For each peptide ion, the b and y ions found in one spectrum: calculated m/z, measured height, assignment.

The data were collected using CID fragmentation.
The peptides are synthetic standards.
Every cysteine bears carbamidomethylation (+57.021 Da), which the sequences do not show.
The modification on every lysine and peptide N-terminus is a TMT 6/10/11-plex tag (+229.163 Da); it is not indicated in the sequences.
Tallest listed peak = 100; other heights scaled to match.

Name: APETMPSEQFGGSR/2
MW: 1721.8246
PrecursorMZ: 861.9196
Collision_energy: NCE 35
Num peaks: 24
301.207 42 b1
376.194 6 y4
398.260 2 b2
482.728 3 y9^2+
523.262 4 y5
527.303 23 b3
628.350 21 b4
651.321 24 y6
711.820 9 y13^2+
759.391 39 b5
780.363 2 y7
867.396 3 y8
943.476 4 b7
964.448 75 y9
1072.518 17 b8
1095.489 14 y10
1196.536 28 y11
1200.577 8 b9
1325.579 3 y12
1347.645 5 b10
1404.667 6 b11
1422.632 100 y13
1461.688 1 b12
1548.720 4 b13

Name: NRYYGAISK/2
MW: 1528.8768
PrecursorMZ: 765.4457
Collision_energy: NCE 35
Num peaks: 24
344.213 12 b1
376.276 100 y1
413.724 9 b4^2+
434.260 3 y6^2+
442.235 3 b5^2+
463.308 97 y2
477.753 6 b6^2+
500.314 51 b2
515.792 6 y7^2+
534.295 6 b7^2+
576.392 51 y3
577.811 30 b8^2+
593.843 31 y8^2+
647.429 36 y4
663.378 19 b3
704.450 83 y5
826.441 19 b4
867.514 56 y6
883.462 13 b5
954.500 25 b6
1030.577 86 y7
1067.583 56 b7
1154.616 36 b8
1186.678 13 y8

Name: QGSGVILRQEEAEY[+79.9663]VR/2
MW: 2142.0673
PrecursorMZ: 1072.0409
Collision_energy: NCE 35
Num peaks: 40
358.229 3 b1
415.250 5 b2
502.282 7 b3
517.217 17 y3
559.304 6 b4
584.854 2 b9^2+
630.274 5 y9^2+
646.260 3 y4
649.375 8 b10^2+
658.372 18 b5
686.816 2 y10^2+
713.896 9 b11^2+
717.297 56 y5
743.359 8 y11^2+
749.415 5 b12^2+
771.456 16 b6
792.893 2 y12^2+
813.936 17 b13^2+
846.339 10 y6
864.919 4 y14^2+
884.540 31 b7
893.430 9 y15^2+
935.451 13 b14^2+
975.382 15 y7
984.985 15 b15^2+
1040.641 100 b8
1168.700 9 b9
1259.542 10 y9
1297.743 38 b10
1372.626 11 y10
1426.785 42 b11
1485.710 8 y11
1497.822 7 b12
1584.778 1 y12
1626.865 26 b13
1641.800 3 y13
1728.832 3 y14
1785.853 3 y15
1869.895 6 b14
1968.963 13 b15

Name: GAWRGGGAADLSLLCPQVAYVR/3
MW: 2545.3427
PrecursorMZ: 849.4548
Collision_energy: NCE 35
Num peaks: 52
274.187 1 y2
350.708 1 b4^2+
358.229 2 b2
416.737 4 y7^2+
437.251 2 y3
471.759 2 b8^2+
496.753 2 y8^2+
507.278 2 b9^2+
508.288 7 y4
544.308 4 b3
553.295 1 y9^2+
564.791 100 b10^2+
607.356 5 y5
621.333 13 b11^2+
653.353 16 y11^2+
664.849 34 b12^2+
700.409 4 b4
709.895 1 y12^2+
721.391 54 b13^2+
735.415 6 y6
757.431 3 b5
767.408 3 y13^2+
777.933 36 b14^2+
814.452 43 b6
832.468 51 y7
838.445 6 y15^2+
857.948 10 b15^2+
866.956 2 y16^2+
871.474 4 b7
895.467 4 y17^2+
906.475 4 b16^2+
942.511 5 b8
970.504 10 b17^2+
992.498 40 y8
1002.028 4 y19^2+
1013.548 4 b9
1020.038 6 b18^2+
1055.557 8 b19^2+
1095.068 5 y20^2+
1105.582 20 y9
1128.575 5 b10
1130.586 2 y21^2+
1137.089 8 b20^2+
1186.623 13 b21^2+
1218.666 5 y10
1241.659 6 b11
1305.698 9 y11
1328.691 4 b12
1418.782 24 y12
1441.775 3 b13
1554.859 4 b14
1714.890 1 b15

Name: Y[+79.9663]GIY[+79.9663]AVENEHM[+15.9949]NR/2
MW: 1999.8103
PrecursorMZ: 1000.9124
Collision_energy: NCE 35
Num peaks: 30
289.162 4 y2
436.197 15 y3
473.200 46 b1
530.221 21 b2
558.249 3 y9^2+
573.256 38 y4
643.305 40 b3
679.763 2 y10^2+
702.299 20 y5
736.305 4 y11^2+
764.816 8 y12^2+
783.317 6 b10^2+
816.342 62 y6
856.835 8 b11^2+
886.335 48 b4
913.857 33 b12^2+
945.384 95 y7
957.372 100 b5
1044.453 17 y8
1056.441 61 b6
1115.490 19 y9
1185.483 58 b7
1299.526 22 b8
1358.520 12 y10
1428.569 46 b9
1471.604 7 y11
1528.625 11 y12
1565.628 14 b10
1712.663 8 b11
1826.706 8 b12

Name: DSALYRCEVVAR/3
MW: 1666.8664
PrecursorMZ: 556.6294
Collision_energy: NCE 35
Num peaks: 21
175.119 9 y1
246.156 4 y2
345.224 18 y3
367.187 2 y6^2+
432.229 4 b2
444.293 21 y4
445.237 8 y7^2+
468.261 14 b6^2+
503.266 18 b3
526.769 13 y8^2+
548.276 11 b7^2+
573.336 9 y5
583.311 3 y9^2+
612.798 42 b8^2+
616.350 30 b4
618.830 4 y10^2+
662.346 100 y11^2+
711.866 67 b10^2+
733.366 31 y6
747.385 53 b11^2+
779.414 8 b5

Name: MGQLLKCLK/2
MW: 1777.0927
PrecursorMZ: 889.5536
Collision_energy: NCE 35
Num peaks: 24
361.211 29 b1
376.276 62 y1
418.232 17 b2
489.360 22 y2
503.828 14 y4^2+
546.291 68 b3
560.370 16 y5^2+
565.362 27 b6^2+
616.912 18 y6^2+
645.377 43 b7^2+
649.390 74 y3
659.375 66 b4
680.941 12 y7^2+
701.919 47 b8^2+
709.452 75 y8^2+
772.459 65 b5
1006.648 100 y4
1119.732 73 y5
1129.717 61 b6
1232.817 47 y6
1289.747 21 b7
1360.875 9 y7
1402.831 44 b8
1417.896 52 y8

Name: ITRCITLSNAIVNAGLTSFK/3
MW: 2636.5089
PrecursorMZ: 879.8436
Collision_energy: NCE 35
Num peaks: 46
343.254 1 b1
356.216 1 y4^2+
376.276 17 y1
437.263 1 b5^2+
476.787 1 y7^2+
487.786 3 b6^2+
523.344 10 y2
533.808 1 y8^2+
544.328 3 b7^2+
583.343 1 y9^2+
587.844 3 b8^2+
600.403 3 b3
610.376 17 y3
639.885 1 y10^2+
644.866 7 b9^2+
675.403 3 y11^2+
680.384 30 b10^2+
711.424 24 y4
732.425 6 y12^2+
736.926 41 b11^2+
760.434 6 b4
775.941 6 y13^2+
786.461 32 b12^2+
824.508 17 y5
832.483 7 y14^2+
843.482 100 b13^2+
873.518 4 b5
881.529 3 y6
883.006 3 y15^2+
907.511 18 b15^2+
952.567 8 y7
964.053 23 b16^2+
974.565 7 b6
1014.577 25 b17^2+
1019.564 4 y17^2+
1058.093 4 b18^2+
1066.609 18 y8
1087.650 6 b7
1097.614 4 y18^2+
1131.628 11 b19^2+
1148.138 14 y19^2+
1165.678 10 y9
1174.682 3 b8
1359.762 3 b10
1472.846 4 b11
1571.914 3 b12

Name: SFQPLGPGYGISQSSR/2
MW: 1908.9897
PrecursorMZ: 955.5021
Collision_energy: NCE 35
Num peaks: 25
317.202 8 b1
464.271 18 b2
477.242 1 y4
564.274 24 y5
592.329 64 b3
659.841 2 y13^2+
677.358 2 y6
689.382 7 b4
734.379 11 y7
802.466 27 b5
859.488 24 b6
897.442 6 y8
1013.562 4 b8
1051.517 31 y10
1108.538 39 y11
1176.625 8 b9
1221.622 7 y12
1233.646 4 b10
1318.675 100 y13
1346.731 8 b11
1433.763 2 b12
1446.734 7 y14
1561.821 1 b13
1593.802 6 y15
1735.885 3 b15

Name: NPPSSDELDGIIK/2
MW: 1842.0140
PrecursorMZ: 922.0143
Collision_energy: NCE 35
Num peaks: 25
344.213 26 b1
376.276 20 y1
441.266 3 b2
489.360 15 y2
602.444 3 y3
625.351 2 b4
659.465 88 y4
701.885 2 y11^2+
712.383 2 b5
750.411 100 y12^2+
774.492 7 y5
827.410 21 b6
887.576 8 y6
956.452 6 b7
1016.619 19 y7
1069.536 3 b8
1131.646 3 y8
1184.563 63 b9
1218.678 4 y9
1241.585 4 b10
1305.710 4 y10
1354.669 10 b11
1402.763 7 y11
1467.753 13 b12
1499.815 46 y12

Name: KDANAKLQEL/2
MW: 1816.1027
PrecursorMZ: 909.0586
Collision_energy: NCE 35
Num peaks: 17
479.790 4 b5^2+
587.428 16 b1
658.419 47 b6^2+
702.455 90 b2
714.961 37 b7^2+
773.492 7 b3
778.990 72 b8^2+
843.511 100 b9^2+
859.545 10 y5
887.535 14 b4
930.582 10 y6
958.572 8 b5
1044.625 7 y7
1115.662 63 y8
1230.689 18 y9
1315.830 2 b6
1428.914 3 b7

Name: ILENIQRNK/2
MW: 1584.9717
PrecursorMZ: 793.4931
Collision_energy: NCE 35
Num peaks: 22
343.254 50 b1
376.276 30 y1
444.285 2 y5^2+
456.338 38 b2
490.319 34 y2
501.306 81 y6^2+
548.837 10 b7^2+
565.828 5 y7^2+
585.381 64 b3
605.859 33 b8^2+
622.370 16 y8^2+
646.420 22 y3
699.424 42 b4
774.478 34 y4
812.508 25 b5
887.562 19 y5
940.567 22 b6
1001.605 76 y6
1096.668 26 b7
1130.648 49 y7
1210.711 24 b8
1243.732 100 y8

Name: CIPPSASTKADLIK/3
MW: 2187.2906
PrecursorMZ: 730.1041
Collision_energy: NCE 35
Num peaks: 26
359.239 1 y4^2+
376.276 14 y1
390.201 27 b1
489.360 4 y2
503.285 23 b2
573.387 3 y6^2+
600.338 2 b3
602.444 25 y3
623.910 4 y7^2+
667.426 5 y8^2+
697.390 5 b4
700.902 10 b9^2+
702.945 7 y9^2+
717.471 7 y4
736.421 2 b10^2+
746.461 4 y10^2+
784.422 2 b5
788.508 6 y5
793.934 40 b11^2+
794.987 17 y11^2+
843.514 100 y12^2+
850.476 9 b12^2+
855.460 2 b6
900.056 7 y13^2+
907.018 10 b13^2+
942.492 1 b7